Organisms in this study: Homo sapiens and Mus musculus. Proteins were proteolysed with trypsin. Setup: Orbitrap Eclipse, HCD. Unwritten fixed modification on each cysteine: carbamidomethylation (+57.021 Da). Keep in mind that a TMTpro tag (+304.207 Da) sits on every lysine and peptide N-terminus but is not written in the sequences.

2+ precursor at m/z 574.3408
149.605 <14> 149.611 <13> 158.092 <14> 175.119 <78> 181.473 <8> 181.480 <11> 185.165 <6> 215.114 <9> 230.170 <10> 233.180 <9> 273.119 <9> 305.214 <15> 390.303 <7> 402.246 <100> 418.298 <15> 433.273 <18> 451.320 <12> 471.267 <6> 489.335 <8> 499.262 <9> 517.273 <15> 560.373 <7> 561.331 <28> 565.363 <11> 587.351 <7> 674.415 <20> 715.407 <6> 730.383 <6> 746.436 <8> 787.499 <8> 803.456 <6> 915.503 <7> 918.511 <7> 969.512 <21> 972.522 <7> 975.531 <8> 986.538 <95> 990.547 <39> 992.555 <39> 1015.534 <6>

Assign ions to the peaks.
{"y1-NH3+": 158.092, "y1+": 175.119, "y2-NH3+": 273.119, "tag ion": 305.214, "b1+": 433.273, "b2+": 561.331, "y5+": 587.351, "b3+": 674.415, "y6+": 715.407, "b4+": 787.499}

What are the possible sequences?
* QQLLADR, probability 95%

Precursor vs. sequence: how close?
From the calculated m/z, 574.3414, an error of -1.0 ppm follows.

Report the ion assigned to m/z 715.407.
The peak at m/z 715.407 is y6+: the last 6 residues (QLLADR), charge 1+.

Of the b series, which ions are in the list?
b1, b2, b3 and b4.